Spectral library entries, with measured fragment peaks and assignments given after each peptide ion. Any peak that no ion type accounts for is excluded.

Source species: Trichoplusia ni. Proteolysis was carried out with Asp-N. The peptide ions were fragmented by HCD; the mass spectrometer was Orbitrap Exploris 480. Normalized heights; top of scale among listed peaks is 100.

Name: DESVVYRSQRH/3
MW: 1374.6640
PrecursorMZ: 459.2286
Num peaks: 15
156.077 25 y1
159.113 19 internal SV-CO
187.108 7 internal SV
217.082 80 a2
245.077 34 b2
314.100 14 b3-H2O
423.720 23 y6++
464.742 10 y7-NH3++
473.254 53 y7++
522.789 31 y8++
527.270 5 y4
557.792 13 y9-NH3++
566.305 100 y9++
829.405 11 y6-NH3
928.473 6 y7-NH3
ID confidence: near certain, 99%

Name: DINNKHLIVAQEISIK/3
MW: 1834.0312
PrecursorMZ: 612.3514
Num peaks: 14
129.103 20 y1-H2O
130.086 18 y1-NH3
147.113 32 y1
201.124 100 a2
347.230 32 y3
361.683 34 b6++
418.225 42 b7++
460.313 16 y4
704.349 48 b6-H2O
717.412 18 y6
722.358 17 b6
788.451 61 y7
887.521 55 y8
1000.598 21 y9
ID confidence: near certain, 99%